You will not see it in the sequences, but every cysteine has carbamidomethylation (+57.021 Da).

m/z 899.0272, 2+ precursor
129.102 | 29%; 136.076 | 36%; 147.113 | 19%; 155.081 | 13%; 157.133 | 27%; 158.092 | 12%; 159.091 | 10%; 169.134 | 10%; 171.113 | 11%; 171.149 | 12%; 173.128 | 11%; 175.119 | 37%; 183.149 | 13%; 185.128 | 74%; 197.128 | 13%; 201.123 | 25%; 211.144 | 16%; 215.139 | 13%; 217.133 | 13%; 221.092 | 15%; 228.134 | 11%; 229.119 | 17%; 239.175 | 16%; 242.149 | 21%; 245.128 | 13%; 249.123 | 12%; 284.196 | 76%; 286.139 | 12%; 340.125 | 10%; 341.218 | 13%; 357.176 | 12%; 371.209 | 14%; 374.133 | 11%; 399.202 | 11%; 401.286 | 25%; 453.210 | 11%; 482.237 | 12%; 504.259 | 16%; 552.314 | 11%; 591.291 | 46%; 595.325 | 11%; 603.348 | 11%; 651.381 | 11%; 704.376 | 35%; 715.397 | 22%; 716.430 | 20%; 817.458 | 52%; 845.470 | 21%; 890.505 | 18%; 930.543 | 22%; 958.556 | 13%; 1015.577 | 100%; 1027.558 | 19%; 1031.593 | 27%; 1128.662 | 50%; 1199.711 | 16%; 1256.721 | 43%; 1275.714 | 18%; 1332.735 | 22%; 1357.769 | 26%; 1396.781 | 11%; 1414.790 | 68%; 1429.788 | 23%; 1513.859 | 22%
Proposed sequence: ALVVGTGAIGLELSDILR 99%
Chemical formula: C80H141N21O25
Calculated monoisotopic mass: 1796.0407 Da
Mass error: -0.5 ppm
Explained intensity: 49%
Bonds covered: 13 of 17
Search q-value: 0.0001
Measured neutral mass: 1796.040 Da
Order not shown by the fragments: A1-L2, G7-A8, S14-D15
Peak labels:
y9: 1015.577
b3: 284.196
b2: 185.128
y14: 1414.790
y10: 1128.662
y12: 1256.721
y1: 175.119
a2: 157.133
y13: 1357.769
LS internal: 201.123
y3: 401.286
y15: 1513.859
y7: 845.470
GAI internal: 242.149
y6: 716.430
DI internal: 229.119
y8: 958.556
y1-NH3: 158.092
y5: 603.348
LS-CO internal: 173.128
IG internal: 171.113
b8-H2O: 651.381
Likely interfering peptide: YGFPGPFTILISPTMR/2 at m/z 898.97, with b2 221.092, y4 504.259, y5 591.291, y6 704.376, y7 817.458, y8 930.543, y9 1031.593, y11 1275.714, y12 1332.735, y13 1429.788

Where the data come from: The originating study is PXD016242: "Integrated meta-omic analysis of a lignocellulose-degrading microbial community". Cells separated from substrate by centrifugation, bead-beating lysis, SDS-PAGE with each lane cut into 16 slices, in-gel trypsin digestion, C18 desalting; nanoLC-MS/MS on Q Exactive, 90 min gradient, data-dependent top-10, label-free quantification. Protein digestion was performed with trypsin. The measurements used Q Exactive as the mass spectrometer and HCD for fragmentation.